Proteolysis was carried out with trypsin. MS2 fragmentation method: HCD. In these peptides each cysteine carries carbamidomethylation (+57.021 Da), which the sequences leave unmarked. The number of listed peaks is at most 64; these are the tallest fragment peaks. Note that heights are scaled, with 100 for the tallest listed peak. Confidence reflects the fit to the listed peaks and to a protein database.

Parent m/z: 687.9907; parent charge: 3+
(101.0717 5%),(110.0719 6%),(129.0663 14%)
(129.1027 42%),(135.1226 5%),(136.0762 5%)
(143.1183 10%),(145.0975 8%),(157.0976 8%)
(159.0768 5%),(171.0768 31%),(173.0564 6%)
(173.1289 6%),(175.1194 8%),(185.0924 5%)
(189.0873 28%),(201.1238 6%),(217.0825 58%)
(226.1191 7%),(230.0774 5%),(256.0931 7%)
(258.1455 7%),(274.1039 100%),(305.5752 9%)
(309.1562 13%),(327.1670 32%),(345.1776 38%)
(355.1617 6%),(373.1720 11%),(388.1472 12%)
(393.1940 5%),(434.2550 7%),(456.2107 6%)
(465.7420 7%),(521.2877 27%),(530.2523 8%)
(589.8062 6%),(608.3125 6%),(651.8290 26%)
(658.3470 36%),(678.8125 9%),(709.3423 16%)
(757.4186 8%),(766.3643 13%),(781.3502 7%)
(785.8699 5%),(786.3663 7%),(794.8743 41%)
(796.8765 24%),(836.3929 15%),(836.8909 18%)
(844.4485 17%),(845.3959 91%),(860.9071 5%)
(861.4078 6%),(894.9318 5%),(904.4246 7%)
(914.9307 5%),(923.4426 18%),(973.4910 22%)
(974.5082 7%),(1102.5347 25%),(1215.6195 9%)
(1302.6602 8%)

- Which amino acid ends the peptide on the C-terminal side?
  It is lysine (K).

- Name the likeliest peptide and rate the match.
    TDGVTGNDSLEESVHSMRK [secure, 99%]

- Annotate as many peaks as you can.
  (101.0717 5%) ?,(110.0719 6%) immonium H,(129.0663 14%) ?
(129.1027 42%) y1-18,(135.1226 5%) ?,(136.0762 5%) ?
(143.1183 10%) ?,(145.0975 8%) ?,(157.0976 8%) internal GV
(159.0768 5%) internal TG,(171.0768 31%) ?,(173.0564 6%) internal DG
(173.1289 6%) internal VT-28,(175.1194 8%) ?,(185.0924 5%) ?
(189.0873 28%) a2,(201.1238 6%) internal VT,(217.0825 58%) b2
(226.1191 7%) ?,(230.0774 5%) internal ND,(256.0931 7%) b3-18
(258.1455 7%) internal GVT,(274.1039 100%) b3,(305.5752 9%) ?
(309.1562 13%) ?,(327.1670 32%) ?,(345.1776 38%) a4
(355.1617 6%) b4-18,(373.1720 11%) b4,(388.1472 12%) internal TGND
(393.1940 5%) ?,(434.2550 7%) y3,(456.2107 6%) b5-18
(465.7420 7%) ?,(521.2877 27%) y4,(530.2523 8%) ?
(589.8062 6%) ?,(608.3125 6%) y10^2+,(651.8290 26%) y11^2+
(658.3470 36%) y5,(678.8125 9%) ?,(709.3423 16%) y12^2+
(757.4186 8%) y6,(766.3643 13%) y13^2+,(781.3502 7%) ?
(785.8699 5%) y14-18^2+,(786.3663 7%) y14-17^2+,(794.8743 41%) y14^2+
(796.8765 24%) ?,(836.3929 15%) y15-18^2+,(836.8909 18%) y15-17^2+
(844.4485 17%) y7,(845.3959 91%) y15^2+,(860.9071 5%) ?
(861.4078 6%) ?,(894.9318 5%) y16^2+,(904.4246 7%) ?
(914.9307 5%) y17-17^2+,(923.4426 18%) y17^2+,(973.4910 22%) y8
(974.5082 7%) ?,(1102.5347 25%) y9,(1215.6195 9%) y10
(1302.6602 8%) y11

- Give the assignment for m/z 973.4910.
  The signal at m/z 973.4910 is annotated y8: the last 8 residues (ESVHSMRK), charge 1+.